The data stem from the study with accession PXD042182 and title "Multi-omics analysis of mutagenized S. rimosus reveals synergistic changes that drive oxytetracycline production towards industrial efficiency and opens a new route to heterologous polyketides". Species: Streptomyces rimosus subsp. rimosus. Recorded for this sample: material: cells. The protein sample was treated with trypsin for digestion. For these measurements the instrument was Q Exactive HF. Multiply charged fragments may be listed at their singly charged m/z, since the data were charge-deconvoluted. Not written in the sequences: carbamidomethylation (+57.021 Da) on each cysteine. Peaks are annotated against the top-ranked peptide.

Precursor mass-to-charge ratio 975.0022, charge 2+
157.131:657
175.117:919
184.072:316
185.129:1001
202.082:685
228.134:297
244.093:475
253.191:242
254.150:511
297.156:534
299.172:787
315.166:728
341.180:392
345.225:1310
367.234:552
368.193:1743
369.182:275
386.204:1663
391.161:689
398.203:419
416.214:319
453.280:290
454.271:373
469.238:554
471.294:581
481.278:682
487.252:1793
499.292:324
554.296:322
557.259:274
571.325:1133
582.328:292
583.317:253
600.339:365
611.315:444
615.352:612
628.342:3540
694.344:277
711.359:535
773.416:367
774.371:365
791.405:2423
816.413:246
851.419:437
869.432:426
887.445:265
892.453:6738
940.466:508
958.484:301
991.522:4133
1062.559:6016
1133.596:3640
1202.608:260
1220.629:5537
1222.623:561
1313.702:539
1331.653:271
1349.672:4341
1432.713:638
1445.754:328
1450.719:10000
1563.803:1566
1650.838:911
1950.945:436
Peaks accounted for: 175.117 y1 +R; 345.225 y3 +GI; 571.325 y5 +PE; 628.342 y6 +G; 791.405 y7 +Y; 892.453 y8 +T; 991.522 y9 +V; 1062.559 y10 +A; 1133.596 y11 +A; 1220.629 y12 +S; 1349.672 y13 +E; 1450.719 y14 +T; 1563.803 y15 +L; 1650.838 y16 +S; 185.129 b2 +AL; 299.172 b3 +N; 386.204 b4 +S; 499.292 b5 +L; 600.339 b6 +T; 816.413 b8 +ES; 887.445 b9 +A; 958.484 b10 +A; 554.296 y5-NH3; 611.315 y6-NH3; 1202.608 y12-H2O; 1331.653 y13-H2O; 1432.713 y14-H2O; 368.193 b4-H2O; 481.278 b5-H2O; 582.328 b6-H2O; 869.432 b9-H2O; 940.466 b10-H2O; 157.131 a2; 471.294 a5; 184.072 internal NS-H2O; 202.082 internal NS; 228.134 internal LN; 297.156 internal LNS-H2O; 315.166 internal LNS; 416.214 internal NSLT
Candidate sequences:
1. ALNSLTESAAVTYGPEGIR (prob. 99%)
Chemical formula: C84H137N23O30
Share of listed intensity explained: 85%
Bonds covered: 15 of 18
Observed mass: 1947.990 Da